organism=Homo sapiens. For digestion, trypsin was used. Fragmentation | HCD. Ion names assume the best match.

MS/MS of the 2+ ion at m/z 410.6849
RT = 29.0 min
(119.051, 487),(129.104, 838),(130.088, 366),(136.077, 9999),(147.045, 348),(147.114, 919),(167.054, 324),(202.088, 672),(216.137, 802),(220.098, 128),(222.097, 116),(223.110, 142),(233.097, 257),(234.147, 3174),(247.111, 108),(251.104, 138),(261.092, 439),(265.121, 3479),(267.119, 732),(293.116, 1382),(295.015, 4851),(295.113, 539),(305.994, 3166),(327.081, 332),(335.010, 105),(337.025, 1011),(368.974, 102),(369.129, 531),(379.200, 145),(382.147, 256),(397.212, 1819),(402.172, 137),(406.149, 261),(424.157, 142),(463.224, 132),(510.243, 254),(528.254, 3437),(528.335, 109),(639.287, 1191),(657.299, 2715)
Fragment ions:
- y1, 147.114
- y2, 234.147
- y3, 397.212
- y4, 528.254
- y5, 657.299
- b2, 293.116
- b3, 424.157
- y1-18, 129.104
- y1-17, 130.088
- y2-18, 216.137
- y3-18, 379.200
- y4-18, 510.243
- y5-18, 639.287
- b3-18, 406.149
- a2, 265.121
- precursor-17^2, 402.172
- internal-YS-28, 223.110
- internal-EM-28, 233.097
- internal-YS, 251.104
- internal-EM, 261.092
- internal-MY-28, 267.119
- internal-MY, 295.113
- internal-MYS, 382.147
- Imm-Y, 136.077
Peptide: YEMYSK (confidence 99%)
Formula: C37H53N7O12S; Monoisotopic mass: 819.3473 Da; Mass error: +9.7 ppm; Explained intensity: 73%; Source protein: Centromere protein C (CENPC, Q03188); Species: Homo sapiens; Observed mass: 819.355 Da; Order not shown by the fragments: none